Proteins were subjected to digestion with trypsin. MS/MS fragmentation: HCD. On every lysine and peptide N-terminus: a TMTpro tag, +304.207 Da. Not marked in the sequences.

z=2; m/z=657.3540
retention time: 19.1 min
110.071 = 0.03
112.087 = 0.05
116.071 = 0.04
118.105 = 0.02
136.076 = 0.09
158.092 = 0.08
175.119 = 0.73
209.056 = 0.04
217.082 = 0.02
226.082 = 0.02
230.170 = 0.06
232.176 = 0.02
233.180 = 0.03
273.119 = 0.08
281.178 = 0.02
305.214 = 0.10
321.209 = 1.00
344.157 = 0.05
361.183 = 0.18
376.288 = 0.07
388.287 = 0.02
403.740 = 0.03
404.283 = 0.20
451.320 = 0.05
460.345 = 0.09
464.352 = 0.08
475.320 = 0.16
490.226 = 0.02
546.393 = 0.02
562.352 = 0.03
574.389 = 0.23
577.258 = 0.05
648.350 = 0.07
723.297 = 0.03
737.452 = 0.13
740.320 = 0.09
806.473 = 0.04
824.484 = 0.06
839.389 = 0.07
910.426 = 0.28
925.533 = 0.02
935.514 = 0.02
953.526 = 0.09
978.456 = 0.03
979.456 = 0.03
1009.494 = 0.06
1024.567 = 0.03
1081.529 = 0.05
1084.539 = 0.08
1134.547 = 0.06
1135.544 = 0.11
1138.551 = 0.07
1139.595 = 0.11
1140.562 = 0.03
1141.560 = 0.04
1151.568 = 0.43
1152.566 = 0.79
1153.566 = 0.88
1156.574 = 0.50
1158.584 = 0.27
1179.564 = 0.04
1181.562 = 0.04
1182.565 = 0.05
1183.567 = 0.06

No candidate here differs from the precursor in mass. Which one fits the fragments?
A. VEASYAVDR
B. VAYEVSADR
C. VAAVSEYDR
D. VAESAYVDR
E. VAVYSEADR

E
Matched b and y ions stand at 5 for A, 9 for B, 7 for C, 7 for D and 15 for E.

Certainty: confident
Ions assigned: 112.09 is Imm-R-NH3, 136.08 is Imm-Y, 158.09 is y1-NH3, 175.12 is y1, 273.12 is y2-NH3, 305.21 is cleaved tag, 344.16 is y3-NH3, 361.18 is y3, 376.29 is a1, 404.28 is b1, 475.32 is b2, 490.23 is y4, 546.39 is a3, 574.39 is b3, 577.26 is y5, 648.35 is precursor-H2O 2+, 723.30 is y6-NH3, 737.45 is b4, 740.32 is y6, 806.47 is b5-H2O, 824.48 is b5, 839.39 is y7, 910.43 is y8, 925.53 is a6, 935.51 is b6-H2O, 953.53 is b6, 1024.57 is b7, 1139.60 is b8